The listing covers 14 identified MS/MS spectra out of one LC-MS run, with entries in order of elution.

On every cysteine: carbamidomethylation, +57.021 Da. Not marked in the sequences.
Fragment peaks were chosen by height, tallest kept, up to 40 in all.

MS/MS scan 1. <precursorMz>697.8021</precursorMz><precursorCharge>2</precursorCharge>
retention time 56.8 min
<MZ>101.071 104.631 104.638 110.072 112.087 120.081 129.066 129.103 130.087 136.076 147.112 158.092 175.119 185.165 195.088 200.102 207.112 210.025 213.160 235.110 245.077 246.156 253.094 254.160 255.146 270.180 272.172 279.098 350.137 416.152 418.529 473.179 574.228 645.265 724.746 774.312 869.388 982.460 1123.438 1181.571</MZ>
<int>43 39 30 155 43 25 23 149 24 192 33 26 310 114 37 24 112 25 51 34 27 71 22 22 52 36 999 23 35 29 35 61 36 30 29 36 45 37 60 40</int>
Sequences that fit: {"AYDEATGHYDPR": "90%"}
Calculated monoisotopic mass: 1393.5899 Da
Backbone bonds with an ion: 4 of 11
Protein's organism: Bordetella bronchiseptica
Precursor neutral mass: 1393.590 Da
Peak annotations:
ion	m/z
Imm-H	110.07
Imm-R-NH3	112.09
Imm-Y	136.08
y1-NH3	158.09
y1	175.12
internal GH	195.09
a2	207.11
b2	235.11
internal DE	245.08
y2-NH3	255.15
y2	272.17
internal YD	279.10
b3	350.14
internal GHYD	473.18
b10	1123.44

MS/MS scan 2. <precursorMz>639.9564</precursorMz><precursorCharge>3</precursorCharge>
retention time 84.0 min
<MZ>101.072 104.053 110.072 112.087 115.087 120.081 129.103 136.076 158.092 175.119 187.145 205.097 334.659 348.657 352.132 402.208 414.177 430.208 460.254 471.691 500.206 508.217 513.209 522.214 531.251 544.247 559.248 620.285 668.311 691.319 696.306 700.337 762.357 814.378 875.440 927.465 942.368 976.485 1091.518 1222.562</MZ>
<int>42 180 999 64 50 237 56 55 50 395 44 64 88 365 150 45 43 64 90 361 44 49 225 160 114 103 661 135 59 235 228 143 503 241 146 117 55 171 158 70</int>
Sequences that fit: {"RDSAEHMDTIAACGIDR": "99%"}
Calculated monoisotopic mass: 1916.8469 Da
Backbone bonds with an ion: 11 of 16
Protein's organism: Bordetella bronchiseptica
Precursor neutral mass: 1916.847 Da
Peak annotations:
ion	m/z
Imm-M	104.05
Imm-H	110.07
Imm-R-NH3	112.09
y1-NH3	158.09
y1	175.12
b6(2+)	348.66
a4	402.21
b7(2+)	414.18
b4	430.21
y4	460.25
b8(2+)	471.69
b9-H2O(2+)	513.21
b9(2+)	522.21
a5	531.25
b5	559.25
y5	620.29
a6	668.31
y6	691.32
b6	696.31
y7	762.36
y8	875.44
b8	942.37
y9	976.49
y10	1091.52
y11	1222.56

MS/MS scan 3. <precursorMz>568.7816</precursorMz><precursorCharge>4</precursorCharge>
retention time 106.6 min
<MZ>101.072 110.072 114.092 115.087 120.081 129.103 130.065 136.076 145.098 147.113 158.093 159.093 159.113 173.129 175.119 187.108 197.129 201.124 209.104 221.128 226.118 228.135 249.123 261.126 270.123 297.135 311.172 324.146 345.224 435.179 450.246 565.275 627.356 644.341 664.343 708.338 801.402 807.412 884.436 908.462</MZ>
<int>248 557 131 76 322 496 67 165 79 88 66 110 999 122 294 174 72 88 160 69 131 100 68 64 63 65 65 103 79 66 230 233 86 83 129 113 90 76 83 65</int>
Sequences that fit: {"SVQWHAYKPQVM[Oxidation]HVDFQR": "90%"}
Calculated monoisotopic mass: 2271.1007 Da
Backbone bonds with an ion: 6 of 17
Protein's organism: Bordetella bronchiseptica
Precursor neutral mass: 2271.097 Da
Peak annotations:
ion	m/z
Imm-Q	101.07
Imm-H	110.07
Imm-F	120.08
Imm-Y	136.08
y1-NH3	158.09
Imm-W	159.09
a2	159.11
y1	175.12
b2	187.11
internal HA	209.10
internal PQ	226.12
internal VQ	228.14
internal WH	324.15
y3	450.25
y4	565.28
y5	664.34
y6	801.40
y7-CH4SO	884.44

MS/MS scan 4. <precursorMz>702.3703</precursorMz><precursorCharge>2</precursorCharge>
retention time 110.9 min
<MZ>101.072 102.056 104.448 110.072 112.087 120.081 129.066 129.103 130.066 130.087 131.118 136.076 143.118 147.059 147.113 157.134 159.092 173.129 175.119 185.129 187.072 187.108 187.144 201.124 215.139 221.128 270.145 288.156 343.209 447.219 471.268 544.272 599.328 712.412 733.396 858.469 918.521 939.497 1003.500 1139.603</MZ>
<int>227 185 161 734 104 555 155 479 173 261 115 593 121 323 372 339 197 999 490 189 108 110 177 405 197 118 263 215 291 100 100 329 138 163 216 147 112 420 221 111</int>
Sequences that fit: {"SISIGSM[Oxidation]IQQPAR": "99%"}
Calculated monoisotopic mass: 1402.7238 Da
Backbone bonds with an ion: 8 of 12
Protein's organism: Bordetella bronchiseptica
Precursor neutral mass: 1402.726 Da
Peak annotations:
ion	m/z
Imm-Q	101.07
Imm-R-NH3	112.09
a2	173.13
y1	175.12
b2	201.12
b3-H2O	270.15
b3	288.16
y3	343.21
y4	471.27
y5	599.33
y6	712.41
y9-CH4SO	939.50
y9	1003.50

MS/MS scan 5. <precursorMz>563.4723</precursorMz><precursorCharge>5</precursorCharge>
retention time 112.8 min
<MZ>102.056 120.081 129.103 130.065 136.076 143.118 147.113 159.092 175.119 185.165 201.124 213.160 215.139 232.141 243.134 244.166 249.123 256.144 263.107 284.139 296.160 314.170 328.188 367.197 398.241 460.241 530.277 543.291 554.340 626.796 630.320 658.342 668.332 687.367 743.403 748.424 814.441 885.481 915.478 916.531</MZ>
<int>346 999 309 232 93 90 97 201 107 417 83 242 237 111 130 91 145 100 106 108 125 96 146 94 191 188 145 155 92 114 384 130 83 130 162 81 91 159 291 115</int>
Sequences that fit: {"IKSEEAPWSSGLEFEGGNM[Oxidation]GHRPGPK": "90%"}
Calculated monoisotopic mass: 2812.3239 Da
Backbone bonds with an ion: 7 of 25
Protein's organism: Bordetella bronchiseptica
Precursor neutral mass: 2812.325 Da
Peak annotations:
ion	m/z
Imm-E	102.06
Imm-F	120.08
y1-H2O	129.10
y1	147.11
Imm-W	159.09
y2	244.17
y4	398.24
y5	554.34
y12(2+)	626.80
b6	658.34
y7	748.42
Another precursor seems to contribute: ELAAISPVDGR/2 at m/z 564.31, with y1 175.12, y2 232.14, b2 243.13, b3 314.17, y5 543.29, y6 630.32, y7 743.40, y8 814.44, y9 885.48

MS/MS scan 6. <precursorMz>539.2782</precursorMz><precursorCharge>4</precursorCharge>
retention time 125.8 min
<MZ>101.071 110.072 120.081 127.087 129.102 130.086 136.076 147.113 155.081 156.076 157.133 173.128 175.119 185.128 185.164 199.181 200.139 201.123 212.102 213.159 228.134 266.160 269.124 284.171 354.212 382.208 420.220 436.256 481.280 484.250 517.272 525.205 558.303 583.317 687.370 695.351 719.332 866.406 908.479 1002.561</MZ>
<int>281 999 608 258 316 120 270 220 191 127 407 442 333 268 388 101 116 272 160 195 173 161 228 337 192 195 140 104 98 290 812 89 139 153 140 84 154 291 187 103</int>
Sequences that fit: {"GPNLVQLADNHSPEVVAEHK": "99%"}
Calculated monoisotopic mass: 2153.0865 Da
Backbone bonds with an ion: 10 of 19
Protein's organism: Bordetella bronchiseptica
Precursor neutral mass: 2153.084 Da
Peak annotations:
ion	m/z
Imm-Q	101.07
Imm-H	110.07
a2	127.09
y1-H2O	129.10
y1-NH3	130.09
y1	147.11
b2	155.08
y6(3+)	228.13
y2-H2O	266.16
b3	269.12
y2	284.17
a4	354.21
b4	382.21
b5	481.28
y4	484.25
y5	583.32
b9	908.48

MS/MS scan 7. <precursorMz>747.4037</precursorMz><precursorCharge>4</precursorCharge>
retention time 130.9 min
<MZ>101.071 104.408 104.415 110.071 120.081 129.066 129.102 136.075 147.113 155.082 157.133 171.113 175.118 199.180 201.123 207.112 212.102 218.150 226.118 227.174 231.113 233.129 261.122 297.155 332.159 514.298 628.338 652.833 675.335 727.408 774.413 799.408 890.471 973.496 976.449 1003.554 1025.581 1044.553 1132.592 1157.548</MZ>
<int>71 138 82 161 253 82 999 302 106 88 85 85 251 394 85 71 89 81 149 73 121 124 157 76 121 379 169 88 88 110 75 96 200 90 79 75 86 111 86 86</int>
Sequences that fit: {"ILKGEKPGAMPSETSSKLELYVNPGAAAK": "90%"}
Calculated monoisotopic mass: 2985.5845 Da
Backbone bonds with an ion: 11 of 28
Protein's organism: Bordetella bronchiseptica
Precursor neutral mass: 2985.586 Da
Peak annotations:
ion	m/z
y1-H2O	129.10
Imm-Y	136.08
y1	147.11
a2	199.18
y2-NH3	201.12
y2	218.15
internal PGA	226.12
b2	227.17
internal PGAA	297.16
y6	514.30
y7	628.34
y8	727.41
y15(2+)	774.41
y9	890.47
y10	1003.55
b10	1025.58
y11	1132.59

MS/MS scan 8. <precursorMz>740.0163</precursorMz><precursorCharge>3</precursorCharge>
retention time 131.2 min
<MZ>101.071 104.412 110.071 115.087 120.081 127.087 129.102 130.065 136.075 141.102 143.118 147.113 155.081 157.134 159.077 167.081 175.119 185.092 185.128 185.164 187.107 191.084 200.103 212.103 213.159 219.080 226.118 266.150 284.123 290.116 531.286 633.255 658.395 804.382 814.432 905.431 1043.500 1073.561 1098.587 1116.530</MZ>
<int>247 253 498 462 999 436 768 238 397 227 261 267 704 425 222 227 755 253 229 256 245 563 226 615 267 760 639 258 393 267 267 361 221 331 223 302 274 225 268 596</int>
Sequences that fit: {"AIM[Oxidation]DDAPVSVSPNTSADEVQR": "90%"}
Calculated monoisotopic mass: 2217.0219 Da
Backbone bonds with an ion: 7 of 20
Protein's organism: Bordetella bronchiseptica
Precursor neutral mass: 2217.027 Da
Peak annotations:
ion	m/z
Imm-Q	101.07
a2	157.13
y1	175.12
b2	185.13
y4(2+)	266.15
internal DAP	284.12
y4	531.29
b6	633.26
y7	804.38
y8	905.43
y10	1116.53

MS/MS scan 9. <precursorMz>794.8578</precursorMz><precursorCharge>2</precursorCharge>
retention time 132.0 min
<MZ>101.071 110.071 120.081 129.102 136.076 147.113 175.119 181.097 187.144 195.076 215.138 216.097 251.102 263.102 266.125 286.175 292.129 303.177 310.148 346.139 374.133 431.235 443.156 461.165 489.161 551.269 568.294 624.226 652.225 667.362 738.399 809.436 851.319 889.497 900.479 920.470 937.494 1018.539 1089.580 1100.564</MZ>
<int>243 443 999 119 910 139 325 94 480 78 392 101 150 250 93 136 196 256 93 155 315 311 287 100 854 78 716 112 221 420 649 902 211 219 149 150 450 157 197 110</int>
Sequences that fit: {"[Gln->pyro-Glu]-QDFDYQAAVHQGAR": "99%"}
Calculated monoisotopic mass: 1587.7066 Da
Backbone bonds with an ion: 10 of 13
Protein's organism: Bordetella bronchiseptica
Precursor neutral mass: 1587.701 Da
Peak annotations:
ion	m/z
Imm-Q	101.07
Imm-H	110.07
Imm-F	120.08
Imm-Y	136.08
y1	175.12
internal DF	263.10
internal HQ	266.13
internal YQ	292.13
y3	303.18
a3	346.14
b3	374.13
y4	431.24
a4	461.17
b4	489.16
y5-NH3	551.27
y5	568.29
a5	624.23
b5	652.23
y6	667.36
y7	738.40
y8	809.44
b7	851.32
y9-NH3	920.47
y9	937.49
y10	1100.56
Another precursor seems to contribute: TLASQAEGSTADVVLK/2 at m/z 795.42, with y1 147.11, b2 215.14, b3 286.18, y9 889.50, y10 1018.54, y11 1089.58

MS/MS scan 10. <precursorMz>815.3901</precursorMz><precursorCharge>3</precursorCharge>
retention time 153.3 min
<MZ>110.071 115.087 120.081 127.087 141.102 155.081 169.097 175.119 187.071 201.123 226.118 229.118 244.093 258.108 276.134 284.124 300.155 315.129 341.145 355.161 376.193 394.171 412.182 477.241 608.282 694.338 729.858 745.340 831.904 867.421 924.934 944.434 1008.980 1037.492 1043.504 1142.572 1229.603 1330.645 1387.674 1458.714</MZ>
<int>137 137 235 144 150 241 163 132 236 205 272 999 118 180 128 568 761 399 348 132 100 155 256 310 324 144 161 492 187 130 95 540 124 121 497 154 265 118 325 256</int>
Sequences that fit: {"IDAAGPADAGFAGTSVVQAHMTNSR": "99%"}
Calculated monoisotopic mass: 2443.1550 Da
Backbone bonds with an ion: 19 of 24
Protein's organism: Bordetella bronchiseptica
Precursor neutral mass: 2443.148 Da
Peak annotations:
ion	m/z
Imm-H	110.07
Imm-F	120.08
internal GP-CO	127.09
internal PA-CO	141.10
internal GP	155.08
internal PA	169.10
y1	175.12
internal DA	187.07
a2	201.12
internal AGP	226.12
b2	229.12
internal DAG	244.09
internal DAA	258.11
internal AGF	276.13
internal PAD	284.12
b3	300.16
internal DAAG	315.13
internal GPAD	341.15
internal PADA	355.16
y3	376.19
internal PADAG	412.18
y4	477.24
y5	608.28
y13(2+)	694.34
y14(2+)	729.86
y6	745.34
y16(2+)	831.90
y17(2+)	867.42
y18(2+)	924.93
y8	944.43
y20(2+)	1008.98
y21(2+)	1037.49
y9	1043.50
y10	1142.57
y11	1229.60
y12	1330.65
y13	1387.67
y14	1458.71

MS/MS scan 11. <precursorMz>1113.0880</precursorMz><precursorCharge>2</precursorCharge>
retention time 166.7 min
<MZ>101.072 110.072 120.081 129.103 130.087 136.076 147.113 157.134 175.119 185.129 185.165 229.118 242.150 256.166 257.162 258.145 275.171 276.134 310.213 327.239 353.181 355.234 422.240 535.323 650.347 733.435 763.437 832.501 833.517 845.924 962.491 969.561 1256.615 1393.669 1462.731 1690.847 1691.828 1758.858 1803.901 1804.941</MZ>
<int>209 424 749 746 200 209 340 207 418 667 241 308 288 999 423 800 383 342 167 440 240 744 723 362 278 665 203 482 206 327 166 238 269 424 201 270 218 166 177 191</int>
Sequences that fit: {"IAAVLQHVHSNYEIDLFQK": "99%"}
Calculated monoisotopic mass: 2224.1641 Da
Backbone bonds with an ion: 12 of 18
Protein's organism: Bordetella bronchiseptica
Precursor neutral mass: 2224.161 Da
Peak annotations:
ion	m/z
Imm-Q	101.07
Imm-H	110.07
Imm-F	120.08
y1-H2O	129.10
y1-NH3	130.09
Imm-Y	136.08
y1	147.11
a2	157.13
b2	185.13
internal ID	229.12
internal LQ	242.15
b3	256.17
y2-H2O	257.16
y2-NH3	258.15
y2	275.17
internal FQ	276.13
a4	327.24
b4	355.23
y3	422.24
y4	535.32
y5	650.35
b7	733.44
y6	763.44
b8	832.50
b15(2+)	845.92
b9	969.56
y10	1256.62
y11	1393.67
b13	1462.73
b15	1690.85

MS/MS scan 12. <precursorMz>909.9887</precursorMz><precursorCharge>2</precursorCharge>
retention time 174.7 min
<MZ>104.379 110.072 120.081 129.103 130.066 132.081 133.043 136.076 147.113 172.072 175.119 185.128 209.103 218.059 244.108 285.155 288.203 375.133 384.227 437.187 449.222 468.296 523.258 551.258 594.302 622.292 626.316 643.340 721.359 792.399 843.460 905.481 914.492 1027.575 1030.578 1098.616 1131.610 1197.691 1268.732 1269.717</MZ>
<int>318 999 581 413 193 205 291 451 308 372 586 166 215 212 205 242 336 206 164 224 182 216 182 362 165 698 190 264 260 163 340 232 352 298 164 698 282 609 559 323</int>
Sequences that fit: {"GNLEHAVALASLPEEIR": "99%"}
Calculated monoisotopic mass: 1817.9636 Da
Backbone bonds with an ion: 11 of 16
Protein's organism: Bordetella bronchiseptica
Precursor neutral mass: 1817.963 Da
Peak annotations:
ion	m/z
Imm-H	110.07
b2	172.07
y1	175.12
internal AL	185.13
internal HA	209.10
b3	285.16
y2	288.20
a5	523.26
b5	551.26
a6	594.30
b6	622.29
y5-NH3	626.32
y5	643.34
b7	721.36
b8	792.40
y7	843.46
b9	905.48
y8	914.49
y9	1027.58
y10	1098.62
y11	1197.69
y12	1268.73

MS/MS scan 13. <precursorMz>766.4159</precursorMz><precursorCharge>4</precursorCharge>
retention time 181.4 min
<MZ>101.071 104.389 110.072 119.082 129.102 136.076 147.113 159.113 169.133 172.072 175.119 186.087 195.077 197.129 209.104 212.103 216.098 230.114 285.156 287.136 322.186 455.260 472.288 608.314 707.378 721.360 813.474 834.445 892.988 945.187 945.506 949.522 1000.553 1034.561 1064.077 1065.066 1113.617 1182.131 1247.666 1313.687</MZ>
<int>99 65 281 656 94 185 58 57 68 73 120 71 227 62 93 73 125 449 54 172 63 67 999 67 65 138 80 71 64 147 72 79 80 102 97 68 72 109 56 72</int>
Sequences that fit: {"TQSQALAHVQTIAAERPGQYVLLDPVTR": "90%"}
Calculated monoisotopic mass: 3061.6309 Da
Backbone bonds with an ion: 8 of 27
Protein's organism: Bordetella bronchiseptica
Precursor neutral mass: 3061.634 Da
Peak annotations:
ion	m/z
Imm-Q	101.07
Imm-H	110.07
Imm-Y	136.08
internal PV-CO	169.13
y1	175.12
internal GQ	186.09
internal PV	197.13
internal AH	209.10
b2-H2O	212.10
internal QS	216.10
b2	230.11
y5-H2O(2+)	285.16
internal SQA	287.14
internal LAH	322.19
y4-NH3	455.26
y4	472.29
y16(2+)	892.99
y26(3+)	945.19
y17(2+)	949.52
y19(2+)	1064.08
y20(2+)	1113.62
b22(2+)	1182.13

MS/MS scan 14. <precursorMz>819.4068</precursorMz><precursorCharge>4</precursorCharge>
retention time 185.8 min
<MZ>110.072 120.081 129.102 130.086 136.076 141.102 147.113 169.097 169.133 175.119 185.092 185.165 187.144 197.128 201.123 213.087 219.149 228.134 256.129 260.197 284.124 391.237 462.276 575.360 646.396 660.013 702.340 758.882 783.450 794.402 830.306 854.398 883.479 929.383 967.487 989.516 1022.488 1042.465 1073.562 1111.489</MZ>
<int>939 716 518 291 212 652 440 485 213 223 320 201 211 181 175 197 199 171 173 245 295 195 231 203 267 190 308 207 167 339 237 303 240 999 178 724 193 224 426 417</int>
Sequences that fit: {"VPGETNTDDLSPAPDATTRPDIPMHALAMLK": "90%"}
Calculated monoisotopic mass: 3273.6010 Da
Backbone bonds with an ion: 13 of 30
Protein's organism: Bordetella bronchiseptica
Precursor neutral mass: 3273.598 Da
Peak annotations:
ion	m/z
Imm-H	110.07
y1-H2O	129.10
y1-NH3	130.09
internal PA-CO	141.10
y1	147.11
internal PA	169.10
a2	169.13
internal SP	185.09
b2	197.13
internal LS	201.12
internal PD	213.09
internal SPA	256.13
y2	260.20
internal PGE	284.12
y3	391.24
y4	462.28
y5	575.36
y6	646.40
y18(3+)	660.01
y7	783.45
y16(2+)	883.48
b9	929.38
y18(2+)	989.52
b10	1042.47
y20(2+)	1073.56
b11-H2O	1111.49

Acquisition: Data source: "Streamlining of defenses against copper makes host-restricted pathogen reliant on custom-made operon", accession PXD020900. The sample was obtained from Bordetella bronchiseptica. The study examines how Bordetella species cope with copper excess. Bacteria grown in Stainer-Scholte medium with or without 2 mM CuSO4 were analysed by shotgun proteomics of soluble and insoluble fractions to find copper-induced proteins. Sample conditions: material: cells; medium: Stainer-Scholte medium. Cleavage enzyme: trypsin. Run on Q Exactive.